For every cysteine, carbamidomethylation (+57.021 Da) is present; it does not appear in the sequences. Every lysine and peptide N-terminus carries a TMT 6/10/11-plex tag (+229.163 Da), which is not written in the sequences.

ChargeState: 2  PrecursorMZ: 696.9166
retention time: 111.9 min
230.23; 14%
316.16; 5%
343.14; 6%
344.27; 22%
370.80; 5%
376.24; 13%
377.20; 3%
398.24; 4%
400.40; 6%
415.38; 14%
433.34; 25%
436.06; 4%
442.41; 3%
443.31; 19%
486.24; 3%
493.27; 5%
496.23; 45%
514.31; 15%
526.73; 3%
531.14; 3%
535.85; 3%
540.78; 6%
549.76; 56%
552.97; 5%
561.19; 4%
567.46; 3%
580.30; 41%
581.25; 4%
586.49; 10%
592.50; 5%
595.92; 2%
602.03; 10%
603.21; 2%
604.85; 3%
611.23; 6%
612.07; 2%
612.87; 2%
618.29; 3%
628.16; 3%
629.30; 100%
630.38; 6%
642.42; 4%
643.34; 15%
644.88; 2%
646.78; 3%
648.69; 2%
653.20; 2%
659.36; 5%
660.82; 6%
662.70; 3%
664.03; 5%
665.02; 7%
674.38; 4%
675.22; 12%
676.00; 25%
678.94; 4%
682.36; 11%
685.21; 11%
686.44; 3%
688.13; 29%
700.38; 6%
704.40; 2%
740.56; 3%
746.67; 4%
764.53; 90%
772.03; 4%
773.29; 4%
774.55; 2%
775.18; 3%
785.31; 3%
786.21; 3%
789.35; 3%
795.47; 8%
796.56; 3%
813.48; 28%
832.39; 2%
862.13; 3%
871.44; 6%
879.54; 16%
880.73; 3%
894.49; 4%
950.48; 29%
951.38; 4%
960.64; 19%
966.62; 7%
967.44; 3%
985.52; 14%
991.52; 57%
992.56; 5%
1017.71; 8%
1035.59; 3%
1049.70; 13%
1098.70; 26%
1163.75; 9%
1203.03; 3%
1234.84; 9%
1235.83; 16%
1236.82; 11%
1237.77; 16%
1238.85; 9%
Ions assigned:
  376.24 y1
  433.34 y2
  580.30 y3
  764.53 y5
  879.54 y6
  950.48 y7
  1049.70 y8
  344.27 b1
  443.31 b2
  514.31 b3
  629.30 b4
  700.38 b5
  813.48 b6
  960.64 b7
  1017.71 b8
  496.23 b3-H2O
  682.36 b5-H2O
  795.47 b6-H2O
  316.16 a1
  415.38 a2 or y2-H2O
  688.13 prec-H2O(2+)
  377.20 y1 M+1
  581.25 y3 M+1
  630.38 b4 M+1
  880.73 y6 M+1
  951.38 y7 M+1
Suggested sequence: NVADAIFGK (confidence 99%)
Calculated mass: 1391.8178 Da; Explained intensity: 52%; Bonds covered: 8 of 8; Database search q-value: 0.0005; From protein: Clathrin heavy chain (PAPYR_10260, A0ABQ8U846); Residues: 586-594; Organism: Paratrimastix pyriformis; Precursor neutral mass: 1391.819 Da; Specificity: one end was not made by the enzyme; Order taken from the database: none

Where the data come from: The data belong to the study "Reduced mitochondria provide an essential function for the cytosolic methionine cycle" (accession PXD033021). The sample is from Paratrimastix pyriformis. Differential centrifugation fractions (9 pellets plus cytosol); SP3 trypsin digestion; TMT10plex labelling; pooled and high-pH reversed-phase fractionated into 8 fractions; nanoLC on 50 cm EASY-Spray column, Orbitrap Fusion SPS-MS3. Experimental condition: material: cells; tmt channels: differential centrifugation subcellular fractions (LOPIT). Enzyme: trypsin. MS2 spectra: CID, acquired on Orbitrap Fusion. Fragment tolerance: 0.5 m/z.